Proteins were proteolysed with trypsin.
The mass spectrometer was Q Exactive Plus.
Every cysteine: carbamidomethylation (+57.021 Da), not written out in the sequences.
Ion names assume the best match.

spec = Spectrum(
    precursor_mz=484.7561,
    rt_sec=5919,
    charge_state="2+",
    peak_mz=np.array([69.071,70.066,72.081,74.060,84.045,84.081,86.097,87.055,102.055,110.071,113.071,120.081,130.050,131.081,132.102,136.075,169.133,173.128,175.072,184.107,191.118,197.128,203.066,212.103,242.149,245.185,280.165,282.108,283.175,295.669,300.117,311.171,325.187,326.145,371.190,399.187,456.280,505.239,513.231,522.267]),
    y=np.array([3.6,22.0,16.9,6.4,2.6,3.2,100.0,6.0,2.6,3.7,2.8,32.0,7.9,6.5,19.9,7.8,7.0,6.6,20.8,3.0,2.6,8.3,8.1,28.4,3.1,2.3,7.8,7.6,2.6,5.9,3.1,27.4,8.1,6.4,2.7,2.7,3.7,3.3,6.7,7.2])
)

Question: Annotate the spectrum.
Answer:
* 86.097 = L/I immonium
* 212.103 = internal NP
* 311.171 = internal PVN
* 70.066 = P immonium
* 175.072 = a2
* 132.102 = y1
* 72.081 = V immonium
* 197.128 = internal PV
* 203.066 = b2
* 325.187 = internal PNI
* 282.108 = b3-H2O
* 522.267 = internal PVNPN
* 169.133 = internal PV-CO
* 513.231 = b5
* 326.145 = internal NPN
* 87.055 = N immonium
* 456.280 = y4
* 300.117 = b3
* 184.107 = internal NP-CO
* 399.187 = b4
* 371.190 = a4
* 245.185 = y2

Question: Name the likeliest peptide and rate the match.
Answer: DSPVNPNIL
Chance of being right: 99%

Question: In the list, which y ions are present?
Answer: y1, y2 and y4.

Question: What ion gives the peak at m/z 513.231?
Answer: The signal at m/z 513.231 is annotated b5: the first 5 residues (DSPVN), charge 1+.